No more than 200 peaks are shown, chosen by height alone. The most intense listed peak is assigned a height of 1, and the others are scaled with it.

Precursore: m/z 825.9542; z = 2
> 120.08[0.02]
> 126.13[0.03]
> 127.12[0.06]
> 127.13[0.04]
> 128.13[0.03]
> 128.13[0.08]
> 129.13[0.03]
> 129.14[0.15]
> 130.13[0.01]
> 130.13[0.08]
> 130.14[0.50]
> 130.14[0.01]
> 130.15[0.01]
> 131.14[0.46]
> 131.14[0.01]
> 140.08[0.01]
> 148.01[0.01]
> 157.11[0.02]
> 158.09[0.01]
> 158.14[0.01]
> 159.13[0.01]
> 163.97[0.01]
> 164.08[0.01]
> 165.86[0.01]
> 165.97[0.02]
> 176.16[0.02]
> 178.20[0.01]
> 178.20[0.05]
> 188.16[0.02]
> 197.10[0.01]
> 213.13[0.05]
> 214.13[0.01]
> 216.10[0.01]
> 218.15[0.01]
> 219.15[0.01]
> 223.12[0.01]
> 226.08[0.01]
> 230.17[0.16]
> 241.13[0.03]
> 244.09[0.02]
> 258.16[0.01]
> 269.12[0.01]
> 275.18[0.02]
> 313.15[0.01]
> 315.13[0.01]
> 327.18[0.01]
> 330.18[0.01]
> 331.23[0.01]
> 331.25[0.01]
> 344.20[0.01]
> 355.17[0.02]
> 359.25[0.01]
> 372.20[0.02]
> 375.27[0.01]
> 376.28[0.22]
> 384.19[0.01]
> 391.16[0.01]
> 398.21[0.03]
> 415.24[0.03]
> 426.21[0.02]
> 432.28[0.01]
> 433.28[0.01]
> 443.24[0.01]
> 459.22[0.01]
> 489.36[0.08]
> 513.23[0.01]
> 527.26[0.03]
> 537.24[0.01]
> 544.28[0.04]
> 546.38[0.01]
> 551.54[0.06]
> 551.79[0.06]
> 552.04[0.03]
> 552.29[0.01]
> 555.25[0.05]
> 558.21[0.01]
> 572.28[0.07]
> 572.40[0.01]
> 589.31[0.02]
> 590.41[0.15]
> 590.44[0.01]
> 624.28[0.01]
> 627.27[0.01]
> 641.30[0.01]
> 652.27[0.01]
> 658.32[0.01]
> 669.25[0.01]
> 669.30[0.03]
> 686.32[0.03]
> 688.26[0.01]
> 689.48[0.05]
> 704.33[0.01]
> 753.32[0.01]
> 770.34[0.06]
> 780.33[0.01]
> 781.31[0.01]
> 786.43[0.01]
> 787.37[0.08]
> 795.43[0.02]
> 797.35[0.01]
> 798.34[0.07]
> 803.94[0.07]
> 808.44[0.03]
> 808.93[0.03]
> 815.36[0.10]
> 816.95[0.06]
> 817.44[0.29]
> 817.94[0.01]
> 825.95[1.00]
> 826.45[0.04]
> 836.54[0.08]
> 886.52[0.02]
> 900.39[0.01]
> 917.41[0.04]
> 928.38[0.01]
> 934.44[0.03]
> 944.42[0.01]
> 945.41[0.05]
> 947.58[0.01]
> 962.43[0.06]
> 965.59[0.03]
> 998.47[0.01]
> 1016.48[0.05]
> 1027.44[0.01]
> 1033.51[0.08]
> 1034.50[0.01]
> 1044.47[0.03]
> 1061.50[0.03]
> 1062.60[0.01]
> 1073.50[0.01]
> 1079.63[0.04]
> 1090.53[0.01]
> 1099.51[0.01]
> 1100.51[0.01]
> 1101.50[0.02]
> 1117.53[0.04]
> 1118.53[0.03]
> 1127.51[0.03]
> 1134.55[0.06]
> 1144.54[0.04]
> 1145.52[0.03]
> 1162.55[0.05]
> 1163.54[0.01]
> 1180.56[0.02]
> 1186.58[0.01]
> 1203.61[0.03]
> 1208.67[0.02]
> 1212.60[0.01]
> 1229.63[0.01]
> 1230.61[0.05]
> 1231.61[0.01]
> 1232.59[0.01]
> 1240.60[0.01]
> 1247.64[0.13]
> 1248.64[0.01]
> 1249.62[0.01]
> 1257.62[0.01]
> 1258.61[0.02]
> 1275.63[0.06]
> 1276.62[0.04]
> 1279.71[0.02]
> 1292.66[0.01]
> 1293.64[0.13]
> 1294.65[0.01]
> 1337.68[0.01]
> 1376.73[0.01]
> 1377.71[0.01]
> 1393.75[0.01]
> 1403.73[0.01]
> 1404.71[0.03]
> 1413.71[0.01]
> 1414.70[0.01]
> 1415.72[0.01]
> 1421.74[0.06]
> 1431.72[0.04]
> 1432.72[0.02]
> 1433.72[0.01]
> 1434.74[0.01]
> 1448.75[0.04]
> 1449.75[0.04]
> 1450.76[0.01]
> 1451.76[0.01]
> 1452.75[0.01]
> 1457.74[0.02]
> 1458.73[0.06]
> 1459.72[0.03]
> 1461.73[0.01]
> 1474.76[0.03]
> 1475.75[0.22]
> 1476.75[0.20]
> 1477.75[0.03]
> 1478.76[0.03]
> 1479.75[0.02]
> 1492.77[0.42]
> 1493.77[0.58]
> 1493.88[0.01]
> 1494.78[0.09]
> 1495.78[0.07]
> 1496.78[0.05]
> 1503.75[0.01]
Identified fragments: 376.28 y1; 489.36 y2; 590.41 y3; 689.48 y4; 836.54 y5; 965.59 y6; 1079.63 y7; 1208.67 y8; 1279.71 y9; 1393.75 y10; 258.16 b2; 372.20 b3; 443.24 b4; 572.28 b5; 686.32 b6; 815.36 b7; 962.43 b8; 1061.50 b9; 1162.55 b10; 1275.63 b11; 359.25 y1-17; 572.40 y3-18; 947.58 y6-18; 1062.60 y7-17; 1376.73 y10-17; 241.13 b2-17; 355.17 b3-17; 426.21 b4-17; 555.25 b5-17; 669.30 b6-17; 797.35 b7-18; 798.34 b7-17; 944.42 b8-18; 945.41 b8-17; 1044.47 b9-17; 1144.54 b10-18; 1145.52 b10-17; 1257.62 b11-18; 1258.61 b11-17; 344.20 a3; 415.24 a4; 544.28 a5; 658.32 a6; 787.37 a7; 934.44 a8; 1033.51 a9; 1134.55 a10; 1247.64 a11; 816.95 p-18(2+); 817.44 p-17(2+); 825.95 p(2+); 315.13 internal NAE; 391.16 internal NEF; 120.08 immonium F; 230.17 tag ion; 126.13 tag reporter; 127.12 tag reporter; 127.13 tag reporter; 128.13 tag reporter; 128.13 tag reporter; 129.13 tag reporter; 129.14 tag reporter; 130.13 tag reporter; 130.13 tag reporter; 130.14 tag reporter; 130.14 tag reporter; 130.15 tag reporter; 131.14 tag reporter; 131.14 tag reporter; 817.94 p-17(2+) 13C; 826.45 p(2+) 13C; 1248.64 a11 13C
Possible identities:
1. RTNAENEFVTIK[TMT6plex] [almost certain]
Theoretical neutral mass: 1649.8940 Da
Precursor error: -0.1 ppm
Share of listed intensity explained: 58%
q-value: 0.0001
Residues the ladder does not order: R1-T2

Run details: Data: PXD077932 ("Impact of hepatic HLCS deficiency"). The sample was prepared from Mus musculus. Recorded for this sample: run type: fraction series; material: liver; genotype: Hlcs floxed; time: 24 h fasted; tmt mix: eGFP-injected control and iCre-injected Hlcs liver knockout; fraction: 19. enzyme=trypsin. The spectra come from Orbitrap Fusion Lumos, and fragmentation was by HCD.